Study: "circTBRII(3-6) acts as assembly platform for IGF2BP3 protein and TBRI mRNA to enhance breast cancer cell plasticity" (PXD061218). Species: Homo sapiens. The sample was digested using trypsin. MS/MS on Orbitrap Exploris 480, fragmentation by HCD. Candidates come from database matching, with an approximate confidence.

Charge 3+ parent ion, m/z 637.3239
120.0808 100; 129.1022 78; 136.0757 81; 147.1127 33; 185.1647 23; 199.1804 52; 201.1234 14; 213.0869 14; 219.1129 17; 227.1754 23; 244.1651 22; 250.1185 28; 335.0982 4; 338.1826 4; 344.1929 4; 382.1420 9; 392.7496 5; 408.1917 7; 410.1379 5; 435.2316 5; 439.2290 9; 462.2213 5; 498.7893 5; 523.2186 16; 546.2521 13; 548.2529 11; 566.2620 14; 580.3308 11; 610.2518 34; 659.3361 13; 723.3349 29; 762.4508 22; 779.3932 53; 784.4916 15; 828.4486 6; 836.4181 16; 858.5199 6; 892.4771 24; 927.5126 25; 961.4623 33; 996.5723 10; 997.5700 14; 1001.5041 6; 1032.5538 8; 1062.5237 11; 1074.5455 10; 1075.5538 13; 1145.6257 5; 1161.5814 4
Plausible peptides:
* FAINKEEEILLSDM[+15.9949]NK	0.99
Modified residues: oxidation on M14
Explained intensity: 43%
Bonds covered: 8 of 15
Organism: Homo sapiens
Residues whose order the peaks leave open: F1-A2, I3-E8, M14-N15
Annotated peaks:
* 120.0808 = imm(F)
* 129.1022 = y1-18
* 147.1127 = y1
* 219.1129 = b2
* 344.1929 = y3-64
* 408.1917 = y3
* 523.2186 = y4
* 546.2521 = y5-64
* 610.2518 = y5
* 659.3361 = y6-64
* 723.3349 = y6
* 836.4181 = y7
* 961.4623 = b8
* 1074.5455 = b9
* 1075.5538 = b9 M+1